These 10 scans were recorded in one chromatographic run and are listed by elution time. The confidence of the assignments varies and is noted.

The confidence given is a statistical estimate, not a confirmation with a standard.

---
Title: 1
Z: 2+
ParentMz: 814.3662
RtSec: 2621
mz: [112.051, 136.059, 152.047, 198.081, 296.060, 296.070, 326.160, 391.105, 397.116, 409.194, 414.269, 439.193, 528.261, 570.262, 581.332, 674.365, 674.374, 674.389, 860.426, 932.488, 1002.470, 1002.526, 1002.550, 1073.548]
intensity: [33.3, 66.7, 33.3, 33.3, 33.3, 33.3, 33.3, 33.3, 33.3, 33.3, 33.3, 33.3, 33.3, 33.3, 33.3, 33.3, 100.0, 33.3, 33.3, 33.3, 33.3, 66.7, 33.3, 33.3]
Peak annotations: y6 (674.37), y8 (860.43), y10 (1002.53), y11 (1073.55), b3 (296.06), b4 (397.12)
Interpretation: S[Phospho]GATGTAAAADPEVTTK
Confidence: low
Not ruled out: SGAT[Phospho]GTAAAADPEVTTK, very low
The doubt is over which residue is modified.
Species: Chlamydomonas reinhardtii
Precursor neutral mass: 1626.718 Da

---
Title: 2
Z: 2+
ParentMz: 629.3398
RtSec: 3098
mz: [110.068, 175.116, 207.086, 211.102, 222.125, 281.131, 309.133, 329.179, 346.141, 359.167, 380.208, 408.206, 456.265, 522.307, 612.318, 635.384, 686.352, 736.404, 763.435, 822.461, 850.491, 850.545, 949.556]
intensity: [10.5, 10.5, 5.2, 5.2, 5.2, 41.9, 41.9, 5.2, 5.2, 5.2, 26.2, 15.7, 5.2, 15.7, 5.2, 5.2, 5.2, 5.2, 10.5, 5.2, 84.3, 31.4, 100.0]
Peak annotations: y1 (175.12), y4 (522.31), y5 (635.38), y6 (763.44), y7 (850.49), y8 (949.56), b4 (309.13), b5 (408.21), a5 (380.21)
Interpretation: GGGHVSQIYALR
Confidence: high
Not ruled out: none in contention
Mods: none
Species: Chlamydomonas reinhardtii
Precursor neutral mass: 1256.665 Da

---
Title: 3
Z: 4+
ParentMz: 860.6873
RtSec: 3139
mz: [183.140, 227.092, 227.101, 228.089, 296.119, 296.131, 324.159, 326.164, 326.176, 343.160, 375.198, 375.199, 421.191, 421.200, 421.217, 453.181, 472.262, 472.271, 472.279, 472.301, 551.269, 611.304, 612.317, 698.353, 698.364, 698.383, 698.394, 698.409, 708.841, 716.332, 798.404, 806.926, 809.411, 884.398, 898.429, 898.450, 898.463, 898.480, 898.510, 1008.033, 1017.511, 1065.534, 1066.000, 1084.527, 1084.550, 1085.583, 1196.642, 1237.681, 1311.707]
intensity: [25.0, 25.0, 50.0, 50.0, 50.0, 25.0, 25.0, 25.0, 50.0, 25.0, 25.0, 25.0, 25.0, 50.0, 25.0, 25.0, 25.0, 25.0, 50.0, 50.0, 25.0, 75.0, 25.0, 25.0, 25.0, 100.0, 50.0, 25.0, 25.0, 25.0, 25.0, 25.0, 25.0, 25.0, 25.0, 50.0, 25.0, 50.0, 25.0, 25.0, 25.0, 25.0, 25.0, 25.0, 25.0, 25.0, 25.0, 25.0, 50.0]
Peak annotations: y4 (472.28), y6 (698.36), y8 (898.45), y10 (1084.55), b5 (611.30), b8 (884.40), b19++ (1065.53), y7-H2O (809.41)
Interpretation: LREPDEGSKPKPPPT[Phospho]PPPEPESVAEPEPEVK
Confidence: low
Not ruled out: LREPDEGS[Phospho]KPKPPPTPPPEPESVAEPEPEVK, very low
The doubt is over which residue is modified.
Precursor neutral mass: 3438.720 Da

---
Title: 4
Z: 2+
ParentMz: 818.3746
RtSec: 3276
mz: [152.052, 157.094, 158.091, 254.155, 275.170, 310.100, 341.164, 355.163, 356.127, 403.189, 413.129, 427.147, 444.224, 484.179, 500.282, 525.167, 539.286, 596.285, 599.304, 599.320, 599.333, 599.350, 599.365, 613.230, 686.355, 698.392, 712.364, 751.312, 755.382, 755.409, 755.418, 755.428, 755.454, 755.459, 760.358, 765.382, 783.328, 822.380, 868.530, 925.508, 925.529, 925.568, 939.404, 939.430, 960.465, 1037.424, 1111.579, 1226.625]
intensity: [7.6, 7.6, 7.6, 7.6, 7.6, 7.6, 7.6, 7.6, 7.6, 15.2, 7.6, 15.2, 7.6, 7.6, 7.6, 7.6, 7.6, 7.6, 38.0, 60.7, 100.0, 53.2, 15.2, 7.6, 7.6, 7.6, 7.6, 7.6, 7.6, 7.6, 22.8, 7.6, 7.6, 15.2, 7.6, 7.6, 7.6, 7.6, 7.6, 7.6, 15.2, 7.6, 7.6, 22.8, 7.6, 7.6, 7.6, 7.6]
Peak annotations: y7 (599.32), y8 (698.39), y9 (755.42), y11 (925.53), y13 (1111.58), y14 (1226.63), b7-H3PO4 (484.18), b8-H3PO4 (613.23), b10-H3PO4 (783.33), b12-H3PO4 (939.40), a3 (158.09)
Interpretation: AGGGS[Phospho]DGEGLGVPVGGGGR
Confidence: fairly high
Not ruled out: none in contention
Mods: phosphorylation on S5
Species: Chlamydomonas reinhardtii
Precursor neutral mass: 1634.735 Da

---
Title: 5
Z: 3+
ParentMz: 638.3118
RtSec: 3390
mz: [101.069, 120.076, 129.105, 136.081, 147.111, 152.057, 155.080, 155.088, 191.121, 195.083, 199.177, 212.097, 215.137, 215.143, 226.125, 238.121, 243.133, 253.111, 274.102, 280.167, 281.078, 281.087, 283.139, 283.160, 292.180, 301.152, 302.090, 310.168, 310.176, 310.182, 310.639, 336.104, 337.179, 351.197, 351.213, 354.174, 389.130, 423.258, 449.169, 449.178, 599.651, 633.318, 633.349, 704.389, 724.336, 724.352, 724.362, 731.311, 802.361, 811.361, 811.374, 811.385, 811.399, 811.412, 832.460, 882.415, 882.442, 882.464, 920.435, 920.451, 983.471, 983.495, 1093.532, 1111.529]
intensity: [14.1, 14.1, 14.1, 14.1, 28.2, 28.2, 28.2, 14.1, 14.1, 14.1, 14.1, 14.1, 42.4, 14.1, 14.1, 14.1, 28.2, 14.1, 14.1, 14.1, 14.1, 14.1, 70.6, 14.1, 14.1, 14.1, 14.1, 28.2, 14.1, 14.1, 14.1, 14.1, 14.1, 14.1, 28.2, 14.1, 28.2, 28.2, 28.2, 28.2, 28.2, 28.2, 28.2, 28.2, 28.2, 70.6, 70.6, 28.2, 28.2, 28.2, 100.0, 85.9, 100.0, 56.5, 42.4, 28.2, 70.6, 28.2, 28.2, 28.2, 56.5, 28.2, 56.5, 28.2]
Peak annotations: y1 (147.11), y2 (310.18), y3 (423.26), y6 (724.35), y7 (811.39), y8 (882.42), y9 (983.47), y11 (1111.53), b2 (281.09), b4 (449.18), b7 (731.31), b8 (802.36), y11-H2O (1093.53), y15-NH3++ (724.34), b3-H3PO4 (280.17), b4-H3PO4 (351.20), int. SGE (274.10), int. PGQ (283.14), int. AGAT (301.15), int. APGQ (354.17), int. SGED (389.13)
Interpretation: LS[Phospho]PAPGQAGATASGEDLYK
Confidence: fairly high
Not ruled out: none in contention
Mods: phosphorylation on S2
Species: Chlamydomonas reinhardtii
Precursor neutral mass: 1911.914 Da

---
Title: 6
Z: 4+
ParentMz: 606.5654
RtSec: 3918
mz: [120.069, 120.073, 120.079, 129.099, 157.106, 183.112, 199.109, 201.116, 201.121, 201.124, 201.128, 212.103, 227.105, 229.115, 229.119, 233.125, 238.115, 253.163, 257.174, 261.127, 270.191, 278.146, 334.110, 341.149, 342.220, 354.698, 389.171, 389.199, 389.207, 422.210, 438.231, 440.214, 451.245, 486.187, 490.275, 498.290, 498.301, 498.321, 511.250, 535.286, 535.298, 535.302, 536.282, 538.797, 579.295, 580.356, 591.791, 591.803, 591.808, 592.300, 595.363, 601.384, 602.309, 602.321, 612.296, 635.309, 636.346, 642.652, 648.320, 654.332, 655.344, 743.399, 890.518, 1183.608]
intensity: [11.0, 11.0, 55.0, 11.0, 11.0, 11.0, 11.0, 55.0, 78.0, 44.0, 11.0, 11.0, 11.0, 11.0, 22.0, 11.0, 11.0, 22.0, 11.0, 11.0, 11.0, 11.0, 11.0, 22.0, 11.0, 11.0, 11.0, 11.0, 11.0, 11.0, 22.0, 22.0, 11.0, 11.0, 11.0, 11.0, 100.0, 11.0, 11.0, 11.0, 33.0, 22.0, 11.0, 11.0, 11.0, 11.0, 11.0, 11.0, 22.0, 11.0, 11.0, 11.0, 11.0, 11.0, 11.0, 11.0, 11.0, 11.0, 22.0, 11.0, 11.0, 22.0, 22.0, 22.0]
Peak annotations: y3 (438.23), y4 (535.29), y6 (743.40), y10++ (591.80), y17+++ (642.65), b2 (229.12), b4 (498.30), b5 (595.36), b8 (890.52), b10-H2O++ (538.80), a2 (201.12), precursor-NH3++++ (602.31), int. PEN (341.15), int. PENV (440.21), int. PENVA (511.25), imm F (120.08), y10++ M+1 (592.30)
Interpretation: DILRPPPTGFM[Oxidation]PENVAHPYQK
Confidence: fairly high
Not ruled out: none in contention
Mods: oxidation on M11
Species: Chlamydomonas reinhardtii
Precursor neutral mass: 2422.232 Da

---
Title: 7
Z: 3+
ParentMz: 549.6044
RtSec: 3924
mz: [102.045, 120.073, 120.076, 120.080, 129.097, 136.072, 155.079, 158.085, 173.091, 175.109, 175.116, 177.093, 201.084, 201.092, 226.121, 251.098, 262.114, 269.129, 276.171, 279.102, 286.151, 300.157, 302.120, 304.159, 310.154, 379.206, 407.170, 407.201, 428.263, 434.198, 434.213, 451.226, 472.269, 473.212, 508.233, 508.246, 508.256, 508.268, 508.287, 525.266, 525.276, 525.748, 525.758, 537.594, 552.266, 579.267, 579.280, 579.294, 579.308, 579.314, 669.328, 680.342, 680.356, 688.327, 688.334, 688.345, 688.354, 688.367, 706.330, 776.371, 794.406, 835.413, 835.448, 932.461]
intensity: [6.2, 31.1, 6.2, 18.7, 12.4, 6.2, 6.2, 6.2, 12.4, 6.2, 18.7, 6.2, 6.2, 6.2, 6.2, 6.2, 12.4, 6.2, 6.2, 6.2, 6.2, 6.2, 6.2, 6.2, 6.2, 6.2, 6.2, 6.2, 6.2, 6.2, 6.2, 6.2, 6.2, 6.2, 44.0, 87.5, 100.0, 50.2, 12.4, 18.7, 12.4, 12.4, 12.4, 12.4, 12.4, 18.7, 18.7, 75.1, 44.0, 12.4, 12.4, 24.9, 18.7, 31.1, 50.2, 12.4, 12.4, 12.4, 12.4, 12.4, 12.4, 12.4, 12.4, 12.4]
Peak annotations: y1 (175.12), y2 (304.16), y3 (451.23), y3++ (226.12), y4 (508.26), y5 (579.29), y6 (680.34), b2 (201.08), b3 (300.16), b6 (706.33), y2-H2O (286.15), y3-NH3 (434.20), y7-H2O (776.37), b5-H2O (525.27), b6-H2O (688.33), b7-H2O (835.41), b9-H2O++ (525.75), a2 (173.09), imm F (120.08)
Interpretation: EAVKDYFNTAGFER
Confidence: high
Not ruled out: none in contention
Mods: none
Species: Chlamydomonas reinhardtii
Precursor neutral mass: 1645.791 Da

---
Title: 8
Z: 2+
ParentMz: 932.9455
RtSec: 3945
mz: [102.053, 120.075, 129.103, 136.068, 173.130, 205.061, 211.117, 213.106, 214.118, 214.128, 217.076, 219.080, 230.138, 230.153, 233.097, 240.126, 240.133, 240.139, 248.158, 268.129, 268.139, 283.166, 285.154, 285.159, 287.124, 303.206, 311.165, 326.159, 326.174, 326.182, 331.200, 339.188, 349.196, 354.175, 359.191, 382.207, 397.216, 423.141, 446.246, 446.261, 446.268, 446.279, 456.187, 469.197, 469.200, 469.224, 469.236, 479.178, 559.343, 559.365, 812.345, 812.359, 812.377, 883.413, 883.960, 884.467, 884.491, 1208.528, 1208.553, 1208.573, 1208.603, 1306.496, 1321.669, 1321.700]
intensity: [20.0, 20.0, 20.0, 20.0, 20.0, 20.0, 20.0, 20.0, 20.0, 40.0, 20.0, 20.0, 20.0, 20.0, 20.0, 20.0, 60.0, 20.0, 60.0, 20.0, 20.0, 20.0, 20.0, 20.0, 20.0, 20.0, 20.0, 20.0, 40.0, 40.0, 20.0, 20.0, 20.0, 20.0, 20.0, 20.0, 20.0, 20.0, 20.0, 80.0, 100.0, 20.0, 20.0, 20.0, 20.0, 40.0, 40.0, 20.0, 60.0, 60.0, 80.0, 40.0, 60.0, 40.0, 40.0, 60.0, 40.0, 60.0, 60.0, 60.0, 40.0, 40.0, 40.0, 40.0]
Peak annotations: y2 (248.16), y4 (446.26), y5 (559.34), y8 (884.49), b2 (214.13), b12 (1306.50), y1-H2O (129.10), y2-H2O (230.15), y3-H2O (331.20), b3-NH3 (268.14), b5-H3PO4 (469.22), b8-H3PO4 (812.36), b12-H3PO4 (1208.55), precursor-H3PO4++ (883.96), precursor-H3PO4++ M+1 (884.47)
Interpretation: GRAS[Phospho]DDIDAPLDLPTTK
Confidence: fairly high
Not ruled out: none in contention
Mods: phosphorylation on S4
Species: Chlamydomonas reinhardtii
Precursor neutral mass: 1863.876 Da

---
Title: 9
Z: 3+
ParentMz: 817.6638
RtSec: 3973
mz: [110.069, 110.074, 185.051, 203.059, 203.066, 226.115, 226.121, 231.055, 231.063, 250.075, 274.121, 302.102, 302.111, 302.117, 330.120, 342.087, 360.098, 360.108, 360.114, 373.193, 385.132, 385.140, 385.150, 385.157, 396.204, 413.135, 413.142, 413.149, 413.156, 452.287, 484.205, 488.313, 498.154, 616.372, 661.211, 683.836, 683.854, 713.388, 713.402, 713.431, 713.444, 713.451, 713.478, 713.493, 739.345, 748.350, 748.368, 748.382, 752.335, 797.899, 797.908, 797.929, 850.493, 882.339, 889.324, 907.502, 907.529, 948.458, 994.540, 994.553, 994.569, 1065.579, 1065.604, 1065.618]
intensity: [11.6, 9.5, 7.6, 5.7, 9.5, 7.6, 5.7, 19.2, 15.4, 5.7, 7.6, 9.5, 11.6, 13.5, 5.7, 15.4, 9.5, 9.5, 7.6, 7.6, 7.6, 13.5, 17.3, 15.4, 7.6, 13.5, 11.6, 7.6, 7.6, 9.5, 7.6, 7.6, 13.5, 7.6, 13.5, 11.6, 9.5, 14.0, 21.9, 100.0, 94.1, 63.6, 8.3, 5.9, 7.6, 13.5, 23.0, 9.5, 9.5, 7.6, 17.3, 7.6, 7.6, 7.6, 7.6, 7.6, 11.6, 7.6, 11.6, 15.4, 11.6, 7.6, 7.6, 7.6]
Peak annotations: y4 (488.31), y6 (616.37), y7 (713.43), y8 (850.49), y9 (907.50), y10 (994.54), y11 (1065.58), y14++ (683.84), y15++ (748.37), y16++ (797.90), b2 (231.06), b3 (360.11), y15-H2O++ (739.35), b3-H2O (342.09), a2 (203.07), int. PGALL (452.29), imm H (110.07)
Interpretation: DDES[Phospho]S[Phospho]YVEDDAASGHPGALLSR
Confidence: low
Not ruled out: DDESS[Phospho]Y[Phospho]VEDDAASGHPGALLSR, very low; DDES[Phospho]SY[Phospho]VEDDAASGHPGALLSR, very low
The doubt is over which residue is modified.
Species: Chlamydomonas reinhardtii
Precursor neutral mass: 2449.970 Da

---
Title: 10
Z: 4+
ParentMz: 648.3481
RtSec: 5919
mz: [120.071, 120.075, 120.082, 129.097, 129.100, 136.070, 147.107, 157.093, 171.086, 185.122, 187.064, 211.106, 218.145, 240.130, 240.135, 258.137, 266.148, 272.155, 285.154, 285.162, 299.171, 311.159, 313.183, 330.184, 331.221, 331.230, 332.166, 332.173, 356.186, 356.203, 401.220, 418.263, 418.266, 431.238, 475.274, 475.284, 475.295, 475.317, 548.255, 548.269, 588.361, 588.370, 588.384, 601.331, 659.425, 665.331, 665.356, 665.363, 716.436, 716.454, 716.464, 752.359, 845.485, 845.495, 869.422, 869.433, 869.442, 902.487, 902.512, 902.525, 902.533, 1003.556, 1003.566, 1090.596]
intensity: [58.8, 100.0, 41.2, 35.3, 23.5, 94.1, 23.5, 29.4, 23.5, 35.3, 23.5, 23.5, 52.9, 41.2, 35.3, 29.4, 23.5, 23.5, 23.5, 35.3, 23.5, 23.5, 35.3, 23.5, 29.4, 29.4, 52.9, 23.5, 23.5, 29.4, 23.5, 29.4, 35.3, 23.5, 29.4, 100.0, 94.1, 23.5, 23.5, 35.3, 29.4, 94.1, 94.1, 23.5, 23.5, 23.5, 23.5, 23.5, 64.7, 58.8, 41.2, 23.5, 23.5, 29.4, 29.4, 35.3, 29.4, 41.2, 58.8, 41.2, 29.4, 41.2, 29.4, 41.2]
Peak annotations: y3 (331.23), y4 (418.27), y5 (475.28), y6 (588.37), y8 (716.44), y9 (845.49), y10 (902.49), y11 (1003.56), b3 (332.17), b4 (431.24), b6 (665.33), b8 (869.42), b6-CH4SO (601.33), int. GVQ (285.15), int. VQA (299.17), imm F (120.08)
Interpretation: LAM[Oxidation]VSFFGYGVQALSTGEGALGSLAK
Confidence: fairly high
Not ruled out: none in contention
Mods: oxidation on M3
Species: Chlamydomonas reinhardtii
Precursor neutral mass: 2589.363 Da

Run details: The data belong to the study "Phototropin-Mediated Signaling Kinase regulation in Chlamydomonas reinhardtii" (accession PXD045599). Source species: Chlamydomonas reinhardtii. The peptides come from proteins digested with trypsin. Instrument of acquisition: TripleTOF 5600.